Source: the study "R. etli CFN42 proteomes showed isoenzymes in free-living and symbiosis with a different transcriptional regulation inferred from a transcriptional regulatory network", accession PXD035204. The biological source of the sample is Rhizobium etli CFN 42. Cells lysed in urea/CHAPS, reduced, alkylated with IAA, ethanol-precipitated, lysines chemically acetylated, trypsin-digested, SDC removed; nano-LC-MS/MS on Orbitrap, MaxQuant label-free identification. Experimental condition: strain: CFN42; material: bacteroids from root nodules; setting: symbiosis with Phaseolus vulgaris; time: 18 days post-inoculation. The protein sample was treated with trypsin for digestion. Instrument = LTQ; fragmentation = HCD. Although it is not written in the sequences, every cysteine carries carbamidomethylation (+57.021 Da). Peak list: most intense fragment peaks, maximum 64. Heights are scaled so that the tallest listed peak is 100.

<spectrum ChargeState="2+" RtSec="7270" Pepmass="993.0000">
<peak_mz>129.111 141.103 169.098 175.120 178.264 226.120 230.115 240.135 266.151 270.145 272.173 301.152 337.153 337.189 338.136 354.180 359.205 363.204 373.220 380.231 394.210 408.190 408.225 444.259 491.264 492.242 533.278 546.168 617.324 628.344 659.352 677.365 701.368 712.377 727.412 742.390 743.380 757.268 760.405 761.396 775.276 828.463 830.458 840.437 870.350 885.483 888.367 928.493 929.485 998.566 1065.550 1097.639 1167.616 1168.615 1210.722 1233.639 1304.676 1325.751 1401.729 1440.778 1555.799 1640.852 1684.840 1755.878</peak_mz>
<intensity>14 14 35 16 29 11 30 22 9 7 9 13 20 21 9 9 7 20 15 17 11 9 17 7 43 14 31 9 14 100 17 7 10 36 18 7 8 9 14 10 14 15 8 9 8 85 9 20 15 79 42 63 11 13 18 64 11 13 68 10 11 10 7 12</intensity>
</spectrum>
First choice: TQAEDDDIVLGTVPSAPTR, near certain, 99%
Calculated mass: 1983.9749 Da; Error: +5.3 ppm; Explained intensity: 49%; Backbone bonds with an ion: 15 of 18; Order taken from the database: T1-Q2, P14-S15, P17-T18
Assigned peaks: int(AP-CO) at 141.103, int(AP) at 169.098, y1 at 175.120, b2 at 230.115, int(APT) at 270.145, b3 at 301.152, y3 at 373.220, y4 at 444.259, y6 at 628.344, y14-NH3++ at 712.377, y7 at 727.412, b7-H2O at 757.268, b7 at 775.276, y8 at 828.463, b8-H2O at 870.350, y9 at 885.483, b8 at 888.367, y10 at 998.566, y11 at 1097.639, y12 at 1210.722, y13 at 1325.751, y14 at 1440.778, y15 at 1555.799, y16 at 1684.840, y17 at 1755.878